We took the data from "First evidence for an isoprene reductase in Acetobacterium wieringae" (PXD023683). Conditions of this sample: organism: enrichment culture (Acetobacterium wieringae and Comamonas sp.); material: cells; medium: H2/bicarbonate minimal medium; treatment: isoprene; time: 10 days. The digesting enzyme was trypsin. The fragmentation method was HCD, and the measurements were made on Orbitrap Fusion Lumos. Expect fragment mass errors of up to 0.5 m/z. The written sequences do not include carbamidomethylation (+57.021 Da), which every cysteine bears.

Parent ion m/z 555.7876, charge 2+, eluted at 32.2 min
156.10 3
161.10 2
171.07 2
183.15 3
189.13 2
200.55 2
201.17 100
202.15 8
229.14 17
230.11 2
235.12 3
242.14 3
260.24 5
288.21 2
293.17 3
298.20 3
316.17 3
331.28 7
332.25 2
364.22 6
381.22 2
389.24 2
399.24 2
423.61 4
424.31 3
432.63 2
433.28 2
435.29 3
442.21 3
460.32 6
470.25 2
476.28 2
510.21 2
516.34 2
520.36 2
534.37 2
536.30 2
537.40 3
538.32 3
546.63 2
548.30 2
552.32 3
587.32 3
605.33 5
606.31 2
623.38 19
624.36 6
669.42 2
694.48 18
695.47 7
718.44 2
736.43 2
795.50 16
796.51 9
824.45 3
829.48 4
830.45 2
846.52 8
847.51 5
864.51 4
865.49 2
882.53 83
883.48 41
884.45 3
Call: DISTAYEALK
Match probability: 99%
Calculated mass: 1109.5605 Da | Precursor error: +0.2 ppm | Cleavages seen: 7 of 9 | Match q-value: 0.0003 | Measured neutral mass: 1109.561 Da | Order not fixed by the main ion series: D1-I2, L9-K10
Fragment ions:
y2	260.24
y3	331.28
y4	460.32
y5	623.38
y6	694.48
y7	795.50
y8	882.53
b2	229.14
b3	316.17
y2-H2O	242.14
y5-H2O	605.33
y8-H2O	864.51
b3-H2O	298.20
b4-H2O	399.24
a2	201.17
y5+i	624.36
y6+i	695.47
y7+i	796.51
y8+i	883.48